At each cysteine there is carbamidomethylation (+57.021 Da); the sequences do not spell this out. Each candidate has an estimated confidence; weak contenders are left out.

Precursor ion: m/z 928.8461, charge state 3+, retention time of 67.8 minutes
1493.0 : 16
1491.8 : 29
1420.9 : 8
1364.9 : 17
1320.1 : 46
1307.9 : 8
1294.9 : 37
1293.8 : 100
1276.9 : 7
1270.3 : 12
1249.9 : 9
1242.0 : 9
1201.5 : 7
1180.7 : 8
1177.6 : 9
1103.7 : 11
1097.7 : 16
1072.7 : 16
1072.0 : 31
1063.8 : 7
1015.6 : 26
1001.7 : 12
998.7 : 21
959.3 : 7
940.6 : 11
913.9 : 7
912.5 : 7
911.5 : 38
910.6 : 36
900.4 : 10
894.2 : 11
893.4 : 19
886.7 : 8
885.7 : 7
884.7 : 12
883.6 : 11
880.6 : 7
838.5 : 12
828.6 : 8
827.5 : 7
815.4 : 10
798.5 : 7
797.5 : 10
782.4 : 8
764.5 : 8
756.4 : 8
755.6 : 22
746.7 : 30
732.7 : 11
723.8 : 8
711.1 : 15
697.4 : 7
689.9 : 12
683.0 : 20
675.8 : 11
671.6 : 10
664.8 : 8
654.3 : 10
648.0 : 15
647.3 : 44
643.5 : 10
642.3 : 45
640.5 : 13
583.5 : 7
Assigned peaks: 642.3: y6, 755.6: y7, 884.7: y8, 998.7: y9, 1097.7: y10, 1293.8: y12, 647.3: y12++, 1364.9: y13, 683.0: y13++, 827.5: b7, 940.6: b8, 1103.7: b9, 1307.9: b11, 654.3: b11++, 1420.9: b12, 711.1: b12++, 1491.8: b13, 746.7: b13++, 1015.6: b18++, 1072.0: b19++, 1177.6: b21++, 1242.0: b22++, 1270.3: b23++, 1320.1: b24++, 643.5: y6 isotope, 756.4: y7 isotope, 885.7: y8 isotope, 1294.9: y12 isotope
ID: EEAERLVIYGFLAPVVNELPIEGVK - very high, 99%
Precursor error: +2.0 ppm
Intensity explained: 60%
Bonds covered: 15 of 24
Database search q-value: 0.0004
From protein: Iron-sulfur cluster assembly protein SufD (sufD, O32165)
Residues: 401-425
Precursor neutral mass: 2783.516 Da
Stretches of unproven order: E1-V7, G10-F11, P14-V15, P20-I21

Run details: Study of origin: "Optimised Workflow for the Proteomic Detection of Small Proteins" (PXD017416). Organism(s): Bacillus subtilis subsp. subtilis str. 168. The sample: strain: 168 trp+; material: cells (intracellular proteins); extract: Lys-C digest; method: LTQ Orbitrap Elite, CID. Method used for fragmentation: CID. Low-resolution MS/MS; allow 0.5 m/z on fragment masses.